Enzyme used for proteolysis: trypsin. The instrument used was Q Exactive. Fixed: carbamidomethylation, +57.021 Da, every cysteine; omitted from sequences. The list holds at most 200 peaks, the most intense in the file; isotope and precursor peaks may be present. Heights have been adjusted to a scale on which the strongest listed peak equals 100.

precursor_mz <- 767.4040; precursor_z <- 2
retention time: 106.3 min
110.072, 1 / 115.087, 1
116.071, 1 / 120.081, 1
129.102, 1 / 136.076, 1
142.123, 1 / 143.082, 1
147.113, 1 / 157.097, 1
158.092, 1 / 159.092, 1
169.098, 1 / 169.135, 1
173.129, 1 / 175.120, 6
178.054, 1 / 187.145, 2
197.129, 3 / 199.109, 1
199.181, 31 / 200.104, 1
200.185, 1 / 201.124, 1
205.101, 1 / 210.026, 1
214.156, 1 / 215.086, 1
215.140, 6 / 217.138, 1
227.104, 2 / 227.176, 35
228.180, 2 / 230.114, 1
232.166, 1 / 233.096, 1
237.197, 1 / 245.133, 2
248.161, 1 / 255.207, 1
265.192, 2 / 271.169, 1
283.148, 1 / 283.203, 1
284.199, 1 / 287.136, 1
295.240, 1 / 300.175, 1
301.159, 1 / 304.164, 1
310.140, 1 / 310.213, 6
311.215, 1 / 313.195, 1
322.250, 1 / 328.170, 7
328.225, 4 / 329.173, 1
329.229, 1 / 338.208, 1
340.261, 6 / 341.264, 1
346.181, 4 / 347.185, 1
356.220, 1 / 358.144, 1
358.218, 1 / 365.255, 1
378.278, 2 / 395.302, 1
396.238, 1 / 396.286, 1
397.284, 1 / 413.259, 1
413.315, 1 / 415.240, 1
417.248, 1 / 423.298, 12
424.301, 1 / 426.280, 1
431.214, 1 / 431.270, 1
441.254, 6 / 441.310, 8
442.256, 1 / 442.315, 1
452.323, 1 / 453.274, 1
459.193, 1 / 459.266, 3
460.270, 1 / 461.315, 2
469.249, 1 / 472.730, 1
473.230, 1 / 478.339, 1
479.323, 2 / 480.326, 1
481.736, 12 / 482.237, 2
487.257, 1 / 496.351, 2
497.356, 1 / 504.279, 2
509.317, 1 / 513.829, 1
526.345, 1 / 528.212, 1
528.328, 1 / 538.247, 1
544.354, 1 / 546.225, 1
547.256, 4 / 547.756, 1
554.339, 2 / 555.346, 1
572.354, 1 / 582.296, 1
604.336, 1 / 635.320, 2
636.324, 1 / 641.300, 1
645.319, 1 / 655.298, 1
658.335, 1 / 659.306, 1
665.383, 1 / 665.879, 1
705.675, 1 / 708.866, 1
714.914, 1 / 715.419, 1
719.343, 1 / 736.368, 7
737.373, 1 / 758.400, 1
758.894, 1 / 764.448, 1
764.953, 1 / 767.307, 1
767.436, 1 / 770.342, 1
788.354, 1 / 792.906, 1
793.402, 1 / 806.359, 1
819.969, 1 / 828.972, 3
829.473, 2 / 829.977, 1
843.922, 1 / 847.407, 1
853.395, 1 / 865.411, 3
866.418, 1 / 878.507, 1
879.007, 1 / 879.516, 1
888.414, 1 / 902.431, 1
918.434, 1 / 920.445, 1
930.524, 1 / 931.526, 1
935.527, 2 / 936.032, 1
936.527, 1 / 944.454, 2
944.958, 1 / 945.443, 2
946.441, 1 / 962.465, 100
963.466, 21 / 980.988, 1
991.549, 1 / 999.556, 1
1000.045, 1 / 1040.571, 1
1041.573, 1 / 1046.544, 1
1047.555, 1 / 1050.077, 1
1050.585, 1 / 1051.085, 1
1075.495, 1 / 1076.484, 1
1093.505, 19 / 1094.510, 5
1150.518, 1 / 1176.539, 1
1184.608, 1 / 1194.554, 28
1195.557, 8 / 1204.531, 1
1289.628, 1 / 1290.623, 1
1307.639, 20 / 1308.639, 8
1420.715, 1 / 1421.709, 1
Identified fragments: 175.120 is y(1), 304.164 is y(2), 417.248 is y(3), 504.279 is y(4), 635.320 is y(5), 736.368 is y(6), 865.411 is y(7), 962.465 is y(8), 481.736 is y(8) 2+, 1093.505 is y(9), 547.256 is y(9) 2+, 1194.554 is y(10), 1307.639 is y(11), 1420.715 is y(12), 227.176 is b(2), 340.261 is b(3), 441.310 is b(4), 572.354 is b(5), 158.092 is y(1)-NH3, 287.136 is y(2)-NH3, 487.257 is y(4)-NH3, 719.343 is y(6)-NH3, 847.407 is y(7)-H2O, 944.454 is y(8)-H2O, 945.443 is y(8)-NH3, 472.730 is y(8)-H2O 2+, 1075.495 is y(9)-H2O, 1076.484 is y(9)-NH3, 538.247 is y(9)-H2O 2+, 1176.539 is y(10)-H2O, 1289.628 is y(11)-H2O, 645.319 is y(11)-H2O 2+, 322.250 is b(3)-H2O, 423.298 is b(4)-H2O, 554.339 is b(5)-H2O, 199.181 is a(2), 413.315 is a(4), 544.354 is a(5), 758.400 is parent-H2O 2+, 173.129 is internal SI-CO, 187.145 is internal LT-CO, 197.129 is internal LT-H2O, 199.109 is internal PE-CO, 201.124 is internal SI, 205.101 is internal TM-CO, 215.086 is internal TM-H2O, 215.140 is internal LT, 227.104 is internal PE, 233.096 is internal TM, 310.213 is internal ILT-H2O, 328.170 is internal LTM-H2O, 328.225 is internal ILT, 346.181 is internal LTM, 358.144 is internal MPE, 459.193 is internal TMPE, 459.266 is internal ILTM, 546.225 is internal PETMS, 659.306 is internal PETMSI, 200.185 is a(2) isotope, 228.180 is b(2) isotope, 311.215 is internal ILT-H2O isotope, 329.173 is internal LTM-H2O isotope, 329.229 is internal ILT isotope, 341.264 is b(3) isotope, 347.185 is internal LTM isotope, 424.301 is b(4)-H2O isotope, 442.315 is b(4) isotope, 460.270 is internal ILTM isotope, 473.230 is y(8)-H2O 2+ isotope, 482.237 is y(8) 2+ isotope, 547.756 is y(9) 2+ isotope, 555.346 is b(5)-H2O isotope, 636.324 is y(5) isotope, 737.373 is y(6) isotope, 866.418 is y(7) isotope, 946.441 is y(8)-NH3 isotope, 963.466 is y(8) isotope, 1094.510 is y(9) isotope, 1195.557 is y(10) isotope, 1290.623 is y(11)-H2O isotope, 1308.639 is y(11) isotope, 1421.709 is y(12) isotope
Best candidate: LILTMPETMSIER
Probability: 0.99
Modifications: none | Formula: C66H116N16O21S2 | Monoisotopic mass: 1532.7942 Da | Precursor error: -0.5 ppm | Bonds covered: 12 of 12 | Neutral mass: 1532.793 Da | Order taken from the database: none